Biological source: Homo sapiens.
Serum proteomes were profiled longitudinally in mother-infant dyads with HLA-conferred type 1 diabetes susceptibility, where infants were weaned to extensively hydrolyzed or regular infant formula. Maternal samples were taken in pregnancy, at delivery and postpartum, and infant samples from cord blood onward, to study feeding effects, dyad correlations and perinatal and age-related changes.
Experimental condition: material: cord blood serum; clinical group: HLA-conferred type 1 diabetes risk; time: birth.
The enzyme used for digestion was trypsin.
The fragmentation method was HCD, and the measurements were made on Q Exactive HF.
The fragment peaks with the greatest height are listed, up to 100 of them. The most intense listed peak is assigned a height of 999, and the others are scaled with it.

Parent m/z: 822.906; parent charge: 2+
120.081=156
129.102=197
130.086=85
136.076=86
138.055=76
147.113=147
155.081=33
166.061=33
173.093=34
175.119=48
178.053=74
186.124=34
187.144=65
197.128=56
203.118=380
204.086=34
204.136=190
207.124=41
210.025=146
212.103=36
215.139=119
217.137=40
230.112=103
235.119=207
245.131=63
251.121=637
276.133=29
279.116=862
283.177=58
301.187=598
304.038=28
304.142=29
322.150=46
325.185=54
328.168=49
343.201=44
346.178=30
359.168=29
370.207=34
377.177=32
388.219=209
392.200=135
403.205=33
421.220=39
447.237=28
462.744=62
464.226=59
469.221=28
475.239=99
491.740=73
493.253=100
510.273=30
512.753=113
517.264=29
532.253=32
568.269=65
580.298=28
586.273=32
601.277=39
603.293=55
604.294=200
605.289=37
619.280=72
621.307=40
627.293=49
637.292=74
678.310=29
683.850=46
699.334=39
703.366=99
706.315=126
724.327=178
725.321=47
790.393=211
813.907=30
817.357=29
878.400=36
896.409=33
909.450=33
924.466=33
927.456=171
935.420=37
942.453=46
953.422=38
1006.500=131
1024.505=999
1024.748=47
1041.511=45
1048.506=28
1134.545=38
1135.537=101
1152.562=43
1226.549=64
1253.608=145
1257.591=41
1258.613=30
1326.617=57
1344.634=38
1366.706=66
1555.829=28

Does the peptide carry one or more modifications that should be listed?
No reportable modification.

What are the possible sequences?
FMLTQPHSVSESPGK
Certainty: near certain
Other contenders: -

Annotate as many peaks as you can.
y1 = 147.11 | y2 = 204.14 | y3 = 301.19 | y4 = 388.22 | y5 = 517.26 | y6 = 604.29 | y7 = 703.37 | y8 = 790.39 | y9 = 927.46 | y9^2 = 464.23 | y10 = 1024.51 | y10^2 = 512.75 | y11 = 1152.56 | y12 = 1253.61 | y13 = 1366.71 | y13^2 = 683.85 | b2 = 279.12 | b3 = 392.20 | b4 = 493.25 | b5 = 621.31 | b8 = 942.45 | b9 = 1041.51 | b11 = 1257.59 | b12 = 1344.63 | y1-18 = 129.10 | y1-17 = 130.09 | y2-18 = 186.12 | y3-18 = 283.18 | y4-18 = 370.21 | y6-18 = 586.27 | y9-18 = 909.45 | y10-18 = 1006.50 | y11-18 = 1134.55 | y11-17 = 1135.54 | y11-17^2 = 568.27 | b4-18 = 475.24 | b5-18 = 603.29 | b12-18 = 1326.62 | a2 = 251.12 | parent-18^2 = 813.91 | internal PG = 155.08 | internal LT-28 = 187.14 | internal LT-18 = 197.13 | internal PH-28 = 207.12 | internal TQ-18 = 212.10 | internal LT = 215.14 | internal ML-28 = 217.14 | internal TQ = 230.11 | internal PH = 235.12 | internal ML = 245.13 | internal PHS-18 = 304.14 | internal PHS = 322.15 | internal MLT-18 = 328.17 | internal MLT = 346.18 | internal PHSV = 421.22 | internal PHSVSE = 637.29 | immonium F = 120.08

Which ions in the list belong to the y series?
y1, y2, y3, y4, y5, y6, y7, y8, y9, y10, y11, y12 and y13.

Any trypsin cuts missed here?
Zero.